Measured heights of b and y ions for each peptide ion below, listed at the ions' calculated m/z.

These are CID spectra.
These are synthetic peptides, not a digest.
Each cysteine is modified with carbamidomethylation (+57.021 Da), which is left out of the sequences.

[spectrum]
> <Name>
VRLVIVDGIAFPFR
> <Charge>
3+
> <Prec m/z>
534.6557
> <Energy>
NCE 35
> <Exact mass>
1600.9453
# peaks
1183.720 (0.02) b11
1036.651 (0.04) b10
965.614 (0.04) b9
922.478 (0.09) y8
852.530 (0.15) b8
807.451 (0.07) y7
795.509 (0.07) b7
751.946 (0.09) y13²⁺
750.430 (0.06) y6
714.424 (0.16) b13²⁺
680.482 (0.25) b6
637.346 (0.90) y5
617.353 (0.07) y11²⁺
592.364 (0.50) b11²⁺
581.413 (0.06) b5
566.309 (0.89) y4
518.829 (1.00) b10²⁺
511.277 (0.18) y9²⁺
483.311 (0.92) b9²⁺
468.329 (0.15) b4
461.743 (0.28) y8²⁺
426.769 (0.12) b8²⁺
419.240 (0.42) y3
404.229 (0.14) y7²⁺
398.258 (0.11) b7²⁺
375.719 (0.06) y6²⁺
369.261 (0.10) b3
340.745 (0.05) b6²⁺
322.187 (0.09) y2
319.176 (0.06) y5²⁺
291.210 (0.02) b5²⁺
283.658 (0.05) y4²⁺
256.177 (0.02) b2
210.124 (0.02) y3²⁺
185.134 (0.08) b3²⁺
175.119 (0.23) y1

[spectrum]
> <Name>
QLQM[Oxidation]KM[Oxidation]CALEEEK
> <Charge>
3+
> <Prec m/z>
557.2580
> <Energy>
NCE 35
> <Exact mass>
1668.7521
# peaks
1300.558 (0.01) y10
1153.523 (0.01) y9
1136.526 (0.01) b9
1025.428 (0.02) y8
1023.442 (0.01) b8
952.405 (0.01) b7
878.392 (0.19) y7
792.374 (0.01) b6
771.354 (0.07) y12²⁺
762.331 (0.08) b12²⁺
718.362 (0.22) y6
714.812 (0.36) y11²⁺
697.809 (0.33) b11²⁺
650.783 (0.59) y10²⁺
647.325 (0.61) y5
645.339 (0.04) b5
633.288 (0.14) b10²⁺
577.265 (1.00) y9²⁺
568.767 (0.11) b9²⁺
534.241 (0.33) y4
517.244 (0.04) b4
513.218 (0.34) y8²⁺
439.700 (0.06) y7²⁺
396.691 (0.16) b6²⁺
370.208 (0.10) b3
359.685 (0.02) y6²⁺
324.166 (0.06) y5²⁺
323.173 (0.01) b5²⁺
276.155 (0.31) y2
267.624 (0.01) y4²⁺
242.150 (0.07) b2

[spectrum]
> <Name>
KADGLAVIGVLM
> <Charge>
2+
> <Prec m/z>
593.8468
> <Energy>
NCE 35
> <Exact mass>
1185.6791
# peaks
1058.591 (0.01) y11
1037.635 (0.26) b11
987.554 (0.01) y10
924.551 (1.00) b10
872.527 (0.01) y9
825.483 (0.08) b9
815.506 (0.04) y8
768.461 (0.31) b8
702.422 (0.10) y7
655.377 (0.32) b7
631.385 (0.06) y6
556.309 (0.09) b6
532.316 (0.25) y5
519.321 (0.74) b11²⁺
485.272 (0.11) b5
462.779 (0.39) b10²⁺
419.232 (0.10) y4
413.245 (0.03) b9²⁺
372.188 (0.01) b4
362.211 (0.01) y3
328.192 (0.01) b7²⁺
315.166 (0.02) b3
263.142 (0.33) y2
200.139 (0.01) b2